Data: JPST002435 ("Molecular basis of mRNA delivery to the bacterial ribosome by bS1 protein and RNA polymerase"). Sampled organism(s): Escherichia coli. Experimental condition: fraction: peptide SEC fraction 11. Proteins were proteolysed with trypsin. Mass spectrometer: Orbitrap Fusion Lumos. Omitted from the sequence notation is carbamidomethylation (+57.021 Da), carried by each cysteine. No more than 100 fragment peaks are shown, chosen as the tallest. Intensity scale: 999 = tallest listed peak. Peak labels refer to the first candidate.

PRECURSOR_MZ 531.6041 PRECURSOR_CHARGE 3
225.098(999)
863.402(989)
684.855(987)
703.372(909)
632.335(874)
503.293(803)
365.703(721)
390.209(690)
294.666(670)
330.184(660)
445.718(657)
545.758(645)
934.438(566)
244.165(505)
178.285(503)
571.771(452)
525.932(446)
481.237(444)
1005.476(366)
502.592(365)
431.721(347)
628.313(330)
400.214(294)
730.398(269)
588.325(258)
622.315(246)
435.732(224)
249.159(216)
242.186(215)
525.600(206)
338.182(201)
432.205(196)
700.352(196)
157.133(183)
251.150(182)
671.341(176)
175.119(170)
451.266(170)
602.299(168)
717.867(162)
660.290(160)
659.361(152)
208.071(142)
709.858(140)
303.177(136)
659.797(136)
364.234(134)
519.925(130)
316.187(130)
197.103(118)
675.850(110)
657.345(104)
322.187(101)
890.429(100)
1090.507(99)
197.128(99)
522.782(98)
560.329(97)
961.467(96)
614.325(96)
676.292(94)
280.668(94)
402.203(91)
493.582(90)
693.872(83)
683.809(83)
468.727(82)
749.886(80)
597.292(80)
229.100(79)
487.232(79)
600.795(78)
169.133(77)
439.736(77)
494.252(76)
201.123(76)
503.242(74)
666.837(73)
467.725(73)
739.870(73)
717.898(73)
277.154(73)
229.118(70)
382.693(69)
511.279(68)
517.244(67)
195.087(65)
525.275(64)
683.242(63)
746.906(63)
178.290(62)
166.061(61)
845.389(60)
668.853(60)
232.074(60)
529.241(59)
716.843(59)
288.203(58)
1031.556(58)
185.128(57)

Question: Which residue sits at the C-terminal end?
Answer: Arginine, i.e. R.

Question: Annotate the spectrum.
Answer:
175.12 y1+ +R
303.18 y2+ +Q
390.21 y3+ +S
503.29 y4+ +L
632.34 y5+ +E
703.37 y6+ +A
863.40 y7+ +C
432.21 y7++
934.44 y8+ +A
467.73 y8++
1005.48 y9+ +A
503.24 y9++
571.77 y10++ +H
628.31 y11++ +L
684.86 y12++ +L
502.59 y13+++ +H
225.10 b2+ +SH
338.18 b3+ +L
451.27 b4+ +L
588.33 b5+ +H
294.67 b5++
659.36 b6+ +A
330.18 b6++
730.40 b7+ +A
365.70 b7++
890.43 b8+ +C
445.72 b8++
961.47 b9+ +A
481.24 b9++
1090.51 b10+ +E
545.76 b10++
602.30 b11++ +L
614.33 y5-H2O+
845.39 y7-H2O+
675.85 y12-H2O++
197.10 a2+
560.33 a5+
525.60 parent-H2O+++
525.93 parent-NH3+++
201.12 int LS
232.07 int AC
251.15 int HL
322.19 int LHA
364.23 int HLL

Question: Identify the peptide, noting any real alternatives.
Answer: SHLLHAACAELSQR (almost certain)